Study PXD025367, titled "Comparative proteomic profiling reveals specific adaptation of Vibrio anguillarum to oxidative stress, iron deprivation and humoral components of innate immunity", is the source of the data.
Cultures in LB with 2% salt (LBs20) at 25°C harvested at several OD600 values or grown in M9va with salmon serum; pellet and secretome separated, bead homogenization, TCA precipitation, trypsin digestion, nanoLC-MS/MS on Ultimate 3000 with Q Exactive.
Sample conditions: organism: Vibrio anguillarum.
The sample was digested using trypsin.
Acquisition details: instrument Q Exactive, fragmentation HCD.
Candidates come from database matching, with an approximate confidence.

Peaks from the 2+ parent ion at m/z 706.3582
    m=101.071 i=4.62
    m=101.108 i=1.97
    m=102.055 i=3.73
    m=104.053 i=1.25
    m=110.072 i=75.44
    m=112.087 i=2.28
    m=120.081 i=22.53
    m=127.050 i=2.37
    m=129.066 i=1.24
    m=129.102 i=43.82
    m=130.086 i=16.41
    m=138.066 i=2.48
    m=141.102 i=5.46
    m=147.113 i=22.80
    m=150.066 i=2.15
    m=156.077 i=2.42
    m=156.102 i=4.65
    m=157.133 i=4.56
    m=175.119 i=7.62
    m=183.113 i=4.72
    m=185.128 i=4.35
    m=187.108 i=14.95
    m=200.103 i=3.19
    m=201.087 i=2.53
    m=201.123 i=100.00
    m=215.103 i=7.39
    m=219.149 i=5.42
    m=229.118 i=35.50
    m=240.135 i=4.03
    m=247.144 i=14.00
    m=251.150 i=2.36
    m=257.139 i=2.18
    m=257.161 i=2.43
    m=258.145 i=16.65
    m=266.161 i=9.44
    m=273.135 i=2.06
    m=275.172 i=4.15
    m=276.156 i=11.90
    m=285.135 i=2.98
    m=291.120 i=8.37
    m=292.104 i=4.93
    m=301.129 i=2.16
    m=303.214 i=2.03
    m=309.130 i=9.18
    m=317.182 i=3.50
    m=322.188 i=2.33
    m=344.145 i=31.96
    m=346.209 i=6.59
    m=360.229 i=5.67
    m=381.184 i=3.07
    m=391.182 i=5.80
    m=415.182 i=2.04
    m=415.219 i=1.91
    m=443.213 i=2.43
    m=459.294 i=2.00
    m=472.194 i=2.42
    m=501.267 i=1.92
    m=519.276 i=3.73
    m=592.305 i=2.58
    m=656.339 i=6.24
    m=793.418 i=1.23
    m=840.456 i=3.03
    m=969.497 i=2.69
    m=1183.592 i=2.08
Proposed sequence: DIDVEALHKDEK
Reliability: high
Modifications: none; Calculated mass: 1410.6991 Da; Error: +2.0 ppm; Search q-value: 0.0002; Neutral mass: 1410.702 Da; Stretches of unproven order: D1-I2, A6-L7
Annotated peaks:
- 101.108: imm. K
- 102.055: imm. E
- 110.072: imm. H
- 129.102: y1-H2O
- 130.086: y1-NH3
- 147.113: y1
- 157.133: int AL-CO
- 185.128: int AL
- 187.108: int DV-CO
- 201.087: int EA
- 201.123: a2
- 215.103: int DV
- 229.118: b2
- 251.150: int LH
- 258.145: y2-H2O
- 266.161: int HK
- 276.156: y2
- 322.188: int ALH
- 344.145: b3
- 391.182: y3
- 415.182: int DVEA
- 415.219: a4
- 443.213: b4
- 501.267: y4-H2O
- 519.276: y4
- 592.305: y10^2
- 656.339: y5
- 840.456: y7
- 969.497: y8
- 1183.592: y10